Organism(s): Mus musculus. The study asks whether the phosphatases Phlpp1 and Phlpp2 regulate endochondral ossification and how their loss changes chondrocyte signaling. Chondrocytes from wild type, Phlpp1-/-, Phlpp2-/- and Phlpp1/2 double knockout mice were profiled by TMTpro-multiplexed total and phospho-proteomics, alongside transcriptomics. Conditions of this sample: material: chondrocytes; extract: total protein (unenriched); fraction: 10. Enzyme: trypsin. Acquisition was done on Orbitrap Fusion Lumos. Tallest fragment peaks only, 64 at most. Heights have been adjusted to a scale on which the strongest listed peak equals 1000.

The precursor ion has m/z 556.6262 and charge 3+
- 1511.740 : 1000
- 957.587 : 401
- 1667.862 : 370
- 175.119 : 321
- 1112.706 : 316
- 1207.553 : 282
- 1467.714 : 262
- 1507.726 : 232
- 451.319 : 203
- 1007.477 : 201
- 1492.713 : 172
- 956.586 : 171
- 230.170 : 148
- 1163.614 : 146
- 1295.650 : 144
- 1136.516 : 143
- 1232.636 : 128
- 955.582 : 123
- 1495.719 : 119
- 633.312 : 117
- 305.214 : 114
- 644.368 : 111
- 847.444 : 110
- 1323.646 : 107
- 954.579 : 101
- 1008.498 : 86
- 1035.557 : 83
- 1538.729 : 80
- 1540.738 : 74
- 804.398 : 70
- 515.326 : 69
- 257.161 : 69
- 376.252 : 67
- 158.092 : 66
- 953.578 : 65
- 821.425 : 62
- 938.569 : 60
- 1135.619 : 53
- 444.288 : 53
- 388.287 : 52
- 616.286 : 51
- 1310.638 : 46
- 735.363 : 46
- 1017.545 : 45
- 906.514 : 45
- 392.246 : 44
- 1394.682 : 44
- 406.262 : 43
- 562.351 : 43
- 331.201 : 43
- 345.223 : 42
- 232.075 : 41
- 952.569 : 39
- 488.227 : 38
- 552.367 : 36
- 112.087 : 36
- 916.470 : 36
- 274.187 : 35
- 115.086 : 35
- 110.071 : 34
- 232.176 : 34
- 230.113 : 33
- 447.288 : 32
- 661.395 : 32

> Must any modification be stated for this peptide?
Yes, the peptide bears a TMTpro tag on the N-terminus, carbamidomethylation on C4 and carbamidomethylation on C8.

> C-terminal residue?
Arginine, R.

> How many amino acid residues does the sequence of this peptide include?
Residues: 11.

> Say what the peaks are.
175.119 y(1) +R
274.187 y(2) +V
345.223 y(3) +A
633.312 y(5) +QC[Carbamidomethyl]
847.444 y(7) +LT
1007.477 y(8) +C[Carbamidomethyl]
1136.516 y(9) +E
1207.553 y(10) +A
661.395 b(3) +[TMTpro]-RAE
331.201 b(3) 2+
821.425 b(4) +C[Carbamidomethyl]
1035.557 b(6) +LT
1163.614 b(7) +Q
1323.646 b(8) +C[Carbamidomethyl]
1394.682 b(9) +A
158.092 y(1)-NH3
257.161 y(2)-NH3
488.227 y(4)-NH3
616.286 y(5)-NH3
515.326 b(2)-NH3
644.368 b(3)-NH3
804.398 b(4)-NH3
1017.545 b(6)-H2O
1135.619 a(7)
1295.650 a(8)
1667.862 p
112.087 immonium R-NH3
305.214 tag ion

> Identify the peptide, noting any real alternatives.
[TMTpro]-RAEC[Carbamidomethyl]LTQC[Carbamidomethyl]AVR
Chance of being right: 0.99

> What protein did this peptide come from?
Prolyl 3-hydroxylase 3 (P3h3, Q8CG70), residues 119 to 129.

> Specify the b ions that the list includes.
b3, b4, b6, b7, b8 and b9.

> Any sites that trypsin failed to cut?
1, on the C-terminal side of R1.